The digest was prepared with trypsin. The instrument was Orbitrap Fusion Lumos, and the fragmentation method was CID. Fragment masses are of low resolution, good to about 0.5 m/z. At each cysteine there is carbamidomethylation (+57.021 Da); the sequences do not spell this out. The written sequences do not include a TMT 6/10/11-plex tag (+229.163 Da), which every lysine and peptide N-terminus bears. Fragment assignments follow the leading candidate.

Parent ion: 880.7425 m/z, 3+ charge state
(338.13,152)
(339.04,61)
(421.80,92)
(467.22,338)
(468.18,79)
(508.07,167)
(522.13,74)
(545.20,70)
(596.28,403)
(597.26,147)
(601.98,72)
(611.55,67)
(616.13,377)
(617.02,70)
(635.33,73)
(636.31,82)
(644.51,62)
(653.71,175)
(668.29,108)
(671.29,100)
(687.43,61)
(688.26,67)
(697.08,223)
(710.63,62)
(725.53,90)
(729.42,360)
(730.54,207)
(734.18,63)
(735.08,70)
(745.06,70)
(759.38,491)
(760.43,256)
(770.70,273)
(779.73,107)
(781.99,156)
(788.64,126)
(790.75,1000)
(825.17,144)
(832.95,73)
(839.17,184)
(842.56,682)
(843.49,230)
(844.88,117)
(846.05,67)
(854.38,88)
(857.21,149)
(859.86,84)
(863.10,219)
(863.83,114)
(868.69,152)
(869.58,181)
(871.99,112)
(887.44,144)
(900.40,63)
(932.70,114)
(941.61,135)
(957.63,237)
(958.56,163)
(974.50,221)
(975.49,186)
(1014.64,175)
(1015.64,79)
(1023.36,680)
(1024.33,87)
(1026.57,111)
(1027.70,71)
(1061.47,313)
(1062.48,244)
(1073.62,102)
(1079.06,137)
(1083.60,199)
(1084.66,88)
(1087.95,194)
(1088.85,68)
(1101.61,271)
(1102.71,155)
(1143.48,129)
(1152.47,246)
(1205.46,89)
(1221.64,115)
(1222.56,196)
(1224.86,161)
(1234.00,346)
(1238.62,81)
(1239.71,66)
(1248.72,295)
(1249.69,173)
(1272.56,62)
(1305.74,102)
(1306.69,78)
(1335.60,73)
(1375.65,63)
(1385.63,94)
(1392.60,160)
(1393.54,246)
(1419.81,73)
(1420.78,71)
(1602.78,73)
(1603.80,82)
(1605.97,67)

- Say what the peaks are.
  338.13: y2; 467.22: y3; 468.18: y3 isotope; 545.20: b3; 596.28: y4; 597.26: y4 isotope; 616.13: b10-18^2+; 644.51: b11-18^2+; 653.71: b11^2+; 668.29: y10^2+; 697.08: y11^2+; 710.63: b12^2+; 729.42: b5; 730.54: b5 isotope; 759.38: y5; 760.43: y5 isotope; 790.75: b13^2+; 842.56: b6 or y14^2+; 887.44: y6; 932.70: b16-18^2+; 941.61: b16^2+; 957.63: b7; 958.56: b7 isotope; 974.50: y7; 1014.64: b8; 1015.64: b8 isotope; 1023.36: b17^2+; 1061.47: y8; 1062.48: y8 isotope; 1073.62: a9; 1083.60: b9-18; 1084.66: b9-18 isotope; 1101.61: b9; 1102.71: b9 isotope; 1221.64: y9; 1234.00: b20^2+; 1248.72: b10; 1249.69: b10 isotope; 1305.74: b11; 1306.69: b11 isotope; 1335.60: y10; 1392.60: y11; 1419.81: b12; 1420.78: b12 isotope

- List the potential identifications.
  * VSEALLDGSFGNCSSQYEEYR | 0.99

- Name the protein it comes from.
  N-alpha-acetyltransferase 16, NatA auxiliary subunit (NAA16, Q6N069), residues 804 to 824.

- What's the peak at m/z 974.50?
  Ion: y7. m/z: 974.50. Corresponds to the last 7 residues (SQYEEYR), charge 1+.

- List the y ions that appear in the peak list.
  y2, y3, y4, y5, y6, y7, y8, y9, y10 and y11.